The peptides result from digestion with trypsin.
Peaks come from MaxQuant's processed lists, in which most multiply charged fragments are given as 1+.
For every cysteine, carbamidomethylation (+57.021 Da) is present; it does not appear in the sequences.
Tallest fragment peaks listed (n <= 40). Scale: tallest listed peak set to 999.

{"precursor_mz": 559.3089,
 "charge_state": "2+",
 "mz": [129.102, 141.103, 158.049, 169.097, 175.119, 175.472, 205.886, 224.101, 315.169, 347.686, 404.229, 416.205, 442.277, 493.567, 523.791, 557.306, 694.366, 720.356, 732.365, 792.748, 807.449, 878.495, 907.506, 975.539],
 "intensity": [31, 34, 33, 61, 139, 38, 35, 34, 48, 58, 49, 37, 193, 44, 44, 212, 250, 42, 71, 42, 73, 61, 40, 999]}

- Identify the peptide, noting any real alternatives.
  AAPALHDVPAR
Estimated probability: 0.99
Other candidates: -

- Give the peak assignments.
  AP-28 internal at 141.103; AP internal at 169.097; y1 at 175.119; y6^2 at 347.686; y7^2 at 404.229; y4 at 442.277; y10^2 at 523.791; y5 at 557.306; y6 at 694.366; y7 at 807.449; y9 at 975.539

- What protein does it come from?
  Uncharacterized protein LOC113492257 isoform X1 (LOC113492258, A0A7E5VB23, Trichoplusia ni), residues 400 to 410.

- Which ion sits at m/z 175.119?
  m/z 175.119 is y1: the last residue (R), charge 1+.

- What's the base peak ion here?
  At m/z 975.539 the ion is y9, which denotes the last 9 residues (PALHDVPAR), charge 1+.

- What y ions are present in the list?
  y1, y4, y5, y6, y7, y9 and y10.